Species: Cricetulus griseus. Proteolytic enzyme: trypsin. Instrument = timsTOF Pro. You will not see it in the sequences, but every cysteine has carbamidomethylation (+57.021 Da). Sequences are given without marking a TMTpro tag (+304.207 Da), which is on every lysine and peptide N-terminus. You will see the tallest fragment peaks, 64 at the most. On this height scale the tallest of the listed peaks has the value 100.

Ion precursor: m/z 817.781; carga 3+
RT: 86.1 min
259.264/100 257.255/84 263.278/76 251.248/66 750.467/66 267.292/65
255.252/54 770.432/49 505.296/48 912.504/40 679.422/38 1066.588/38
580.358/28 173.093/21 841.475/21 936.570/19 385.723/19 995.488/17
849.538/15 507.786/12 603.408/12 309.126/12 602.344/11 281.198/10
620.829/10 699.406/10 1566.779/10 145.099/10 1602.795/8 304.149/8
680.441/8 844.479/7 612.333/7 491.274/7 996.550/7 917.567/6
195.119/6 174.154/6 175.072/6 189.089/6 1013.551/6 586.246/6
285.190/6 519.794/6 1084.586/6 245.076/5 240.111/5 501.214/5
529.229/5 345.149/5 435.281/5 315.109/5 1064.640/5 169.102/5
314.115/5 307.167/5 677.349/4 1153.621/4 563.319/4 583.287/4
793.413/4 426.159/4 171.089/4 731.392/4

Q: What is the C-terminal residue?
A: E, glutamate.

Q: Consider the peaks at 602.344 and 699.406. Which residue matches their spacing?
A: The residue mass of proline (P) is 97.053, which matches the gap of 97.062.

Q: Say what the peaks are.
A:
* 750.467 = y(4)
* 770.432 = b(5)
* 505.296 = b(2)
* 912.504 = b(7)
* 679.422 = y(3)
* 1066.588 = b(9)-H2O
* 580.358 = y(2)
* 841.475 = b(6)
* 936.570 = y(6)
* 849.538 = y(5)
* 602.344 = b(3)
* 699.406 = b(4)
* 1602.795 = b(14)
* 1013.551 = b(8)
* 1084.586 = b(9)
* 1064.640 = y(7)
* 1153.621 = b(10)-H2O

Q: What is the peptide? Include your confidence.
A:
* EAPPAAATASSEQSVAVKE	0.99

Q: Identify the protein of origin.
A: Brain abundant, membrane attached signal protein 1 (LOC113833947, A0A8C2LTY0), residues 214 to 232; the same sequence is also encoded elsewhere (other genes: 1).

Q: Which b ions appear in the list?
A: b2, b3, b4, b5, b6, b7, b8, b9 and b14.

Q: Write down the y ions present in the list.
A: y2, y3, y4, y5, y6 and y7.